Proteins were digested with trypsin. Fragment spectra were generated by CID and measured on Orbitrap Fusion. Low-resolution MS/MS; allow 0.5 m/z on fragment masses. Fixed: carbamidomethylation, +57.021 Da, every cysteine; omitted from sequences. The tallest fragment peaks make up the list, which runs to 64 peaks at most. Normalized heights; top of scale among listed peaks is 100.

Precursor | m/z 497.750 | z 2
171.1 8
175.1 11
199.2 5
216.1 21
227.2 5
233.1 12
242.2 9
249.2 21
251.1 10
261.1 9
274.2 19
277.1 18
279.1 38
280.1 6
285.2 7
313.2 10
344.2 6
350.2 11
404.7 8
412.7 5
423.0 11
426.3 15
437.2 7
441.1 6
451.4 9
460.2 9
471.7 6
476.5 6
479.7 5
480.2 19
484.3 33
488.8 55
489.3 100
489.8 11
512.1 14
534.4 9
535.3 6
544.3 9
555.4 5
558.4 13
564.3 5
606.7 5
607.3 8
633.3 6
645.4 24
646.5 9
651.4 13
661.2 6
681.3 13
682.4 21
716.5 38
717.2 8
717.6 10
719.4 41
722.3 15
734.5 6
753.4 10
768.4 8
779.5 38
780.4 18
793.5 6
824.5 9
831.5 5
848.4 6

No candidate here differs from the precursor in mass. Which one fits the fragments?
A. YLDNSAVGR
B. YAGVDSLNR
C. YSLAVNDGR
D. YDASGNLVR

D

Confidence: confident, 99%
Interpreted peaks: 175.1 y1 +R, 274.2 y2 +V, 558.4 y5 +GNL, 645.4 y6 +S, 716.5 y7 +A, 831.5 y8 +D, 279.1 b2 +YD, 350.2 b3 +A, 437.2 b4 +S, 484.3 y4-NH3, 261.1 b2-H2O, 251.1 a2, 488.8 prec-H2O(2+), 646.5 y6 13C